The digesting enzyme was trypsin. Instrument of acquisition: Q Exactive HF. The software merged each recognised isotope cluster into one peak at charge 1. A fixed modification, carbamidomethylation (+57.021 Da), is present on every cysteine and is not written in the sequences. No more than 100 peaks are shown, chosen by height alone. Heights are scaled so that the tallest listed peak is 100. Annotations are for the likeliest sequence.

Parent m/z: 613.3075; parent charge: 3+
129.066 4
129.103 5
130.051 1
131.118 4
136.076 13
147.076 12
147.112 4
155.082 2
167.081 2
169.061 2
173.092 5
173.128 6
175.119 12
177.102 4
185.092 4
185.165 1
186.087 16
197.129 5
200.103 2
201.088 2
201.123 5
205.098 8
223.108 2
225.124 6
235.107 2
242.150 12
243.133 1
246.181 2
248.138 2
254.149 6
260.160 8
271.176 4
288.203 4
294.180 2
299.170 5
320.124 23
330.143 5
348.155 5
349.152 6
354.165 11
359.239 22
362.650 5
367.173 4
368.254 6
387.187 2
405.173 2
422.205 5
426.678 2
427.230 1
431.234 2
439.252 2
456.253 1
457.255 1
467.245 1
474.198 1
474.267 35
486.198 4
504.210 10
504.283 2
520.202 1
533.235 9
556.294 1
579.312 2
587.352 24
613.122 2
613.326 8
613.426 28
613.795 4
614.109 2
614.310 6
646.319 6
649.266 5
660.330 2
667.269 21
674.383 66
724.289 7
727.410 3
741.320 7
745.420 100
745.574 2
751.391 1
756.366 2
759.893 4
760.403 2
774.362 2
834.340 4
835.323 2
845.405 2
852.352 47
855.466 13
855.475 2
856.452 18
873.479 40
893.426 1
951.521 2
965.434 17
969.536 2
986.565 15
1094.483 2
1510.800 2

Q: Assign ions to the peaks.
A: 175.119 is y1, 288.203 is y2, 359.239 is y3, 474.267 is y4, 587.352 is y5, 294.180 is y5(2+), 674.383 is y6, 745.420 is y7, 873.479 is y8, 986.565 is y9, 759.893 is y14(2+), 205.098 is b2, 320.124 is b3, 504.210 is b5, 667.269 is b6, 724.289 is b7, 852.352 is b8, 965.434 is b9, 271.176 is y2-NH3, 456.253 is y4-H2O, 727.410 is y7-H2O, 855.466 is y8-H2O, 856.452 is y8-NH3, 969.536 is y9-NH3, 751.391 is y14-NH3(2+), 486.198 is b5-H2O, 649.266 is b6-H2O, 834.340 is b8-H2O, 835.323 is b8-NH3, 177.102 is a2, 167.081 is internal-PS-H2O, 173.128 is internal-SL-CO, 185.092 is internal-PS, 186.087 is internal-GQ, 200.103 is internal-QA, 201.123 is internal-SL, 242.150 is internal-QL, 299.170 is internal-GQL, 330.143 is internal-PSY-H2O, 348.155 is internal-PSY, 349.152 is internal-YGQ, 387.187 is internal-ASLD, 427.230 is internal-GQLQ, 533.235 is internal-PSYGQ, 646.319 is internal-PSYGQL, 136.076 is Imm-Y

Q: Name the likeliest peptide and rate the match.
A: {"FGDPSYGQLQASLDALR": 0.99}

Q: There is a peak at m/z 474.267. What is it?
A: The m/z 474.267 peak is y4, meaning the last 4 residues (DALR), charge 1+.

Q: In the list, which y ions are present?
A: y1, y2, y3, y4, y5, y6, y7, y8, y9 and y14.

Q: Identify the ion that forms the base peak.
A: The peak at m/z 745.420 is y7: the last 7 residues (ASLDALR), charge 1+.